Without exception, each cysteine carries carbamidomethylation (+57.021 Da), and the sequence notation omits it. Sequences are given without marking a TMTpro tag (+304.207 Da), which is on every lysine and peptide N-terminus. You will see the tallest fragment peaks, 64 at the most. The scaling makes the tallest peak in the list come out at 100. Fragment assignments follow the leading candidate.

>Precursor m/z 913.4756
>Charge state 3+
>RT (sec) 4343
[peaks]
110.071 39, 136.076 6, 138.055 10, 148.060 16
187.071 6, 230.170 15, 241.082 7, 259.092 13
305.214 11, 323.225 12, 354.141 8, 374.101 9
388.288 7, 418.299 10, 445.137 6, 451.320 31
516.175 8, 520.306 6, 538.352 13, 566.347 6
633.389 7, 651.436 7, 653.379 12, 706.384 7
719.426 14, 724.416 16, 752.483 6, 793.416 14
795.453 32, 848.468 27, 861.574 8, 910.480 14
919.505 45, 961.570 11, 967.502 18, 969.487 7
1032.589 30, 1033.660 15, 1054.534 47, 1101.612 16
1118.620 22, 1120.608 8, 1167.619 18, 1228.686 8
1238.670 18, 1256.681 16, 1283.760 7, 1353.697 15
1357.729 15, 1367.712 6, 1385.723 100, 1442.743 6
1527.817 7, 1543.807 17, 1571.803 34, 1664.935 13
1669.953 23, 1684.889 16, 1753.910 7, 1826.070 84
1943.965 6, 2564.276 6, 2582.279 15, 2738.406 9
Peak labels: y1+ +K 451.32, y2+ +D 566.35, y3+ +S 653.38, y4+ +A 724.42, y5+ +A 795.45, y6+ +N[Deamidated] 910.48, y7+ +G 967.50, y8+ +S 1054.53, y9+ +I 1167.62, y10+ +W 1353.70, b1+ +I 418.30, b4+ +TAE 719.43, b5+ +E 848.47, b6+ +A 919.51, b7+ +I 1032.59, b9+ +SH 1256.68, b10+ +E 1385.72, b11+ +W 1571.80, b12+ +I 1684.89, b15+ +SGN[Deamidated] 1943.97, b8-H2O+ 1101.61, b9-H2O+ 1238.67, b10-H2O+ 1367.71, b13-H2O+ 1753.91, a9+ 1228.69, a10+ 1357.73, a11+ 1543.81, p+ 2738.41, internal N[Deamidated]A 187.07, internal EE-H2O 241.08, internal EE 259.09, internal SHE 354.14, immonium H 110.07, whole tag 305.21
Assignment: ITAEEAISHEWISGN[Deamidated]AASDK 99%
Modifications: deamidation on N15 | Formula: C107[13C]14H190N26[15N]4O41 | Theoretical neutral mass: 2737.4056 Da | Explained intensity: 64% | Bonds covered: 16 of 19 | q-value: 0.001 | From protein: CaM kinase-like vesicle-associated protein (Camkv, Q63092) | Residues: 275-294 | Protein's organism: Rattus norvegicus | Observed mass: 2737.405 Da | Order taken from the database: T2-E4, S8-H9

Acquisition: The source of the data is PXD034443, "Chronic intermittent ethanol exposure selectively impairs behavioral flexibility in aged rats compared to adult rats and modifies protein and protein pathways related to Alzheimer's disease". This sample is of Rattus norvegicus origin. The sample: material: hippocampus; time: young adult (8 weeks old at start); tmt mix: ethanol gavage and water gavage rats; fraction: 18. The proteins underwent trypsin digestion. Spectra were acquired on Q Exactive HF.